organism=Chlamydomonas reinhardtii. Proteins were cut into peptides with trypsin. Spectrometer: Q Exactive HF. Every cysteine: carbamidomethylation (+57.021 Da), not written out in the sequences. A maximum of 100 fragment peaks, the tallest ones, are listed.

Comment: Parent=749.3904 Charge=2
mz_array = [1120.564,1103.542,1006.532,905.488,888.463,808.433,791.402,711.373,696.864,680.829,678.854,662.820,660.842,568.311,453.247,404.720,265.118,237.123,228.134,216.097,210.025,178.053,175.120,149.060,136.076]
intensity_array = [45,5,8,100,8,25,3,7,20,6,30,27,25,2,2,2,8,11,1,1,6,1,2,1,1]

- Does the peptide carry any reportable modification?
  Modifications to report: none.

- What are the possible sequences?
  1. TYINTPPPYLYR - confident

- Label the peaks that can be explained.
    905.488 y7
  1120.564 y9
  808.433 y6
  237.123 a2
  1006.532 y8
  888.463 y7-NH3
  265.118 b2
  711.373 y5
  1103.542 y9-NH3
  791.402 y6-NH3
  453.247 y7++
  404.720 y6++
  175.120 y1
  568.311 internal PPPYL
  136.076 immonium Y
  228.134 internal IN
  216.097 internal NT

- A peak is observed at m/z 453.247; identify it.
  The peak at m/z 453.247 belongs to y7++, i.e. the last 7 residues (PPPYLYR), charge 2+.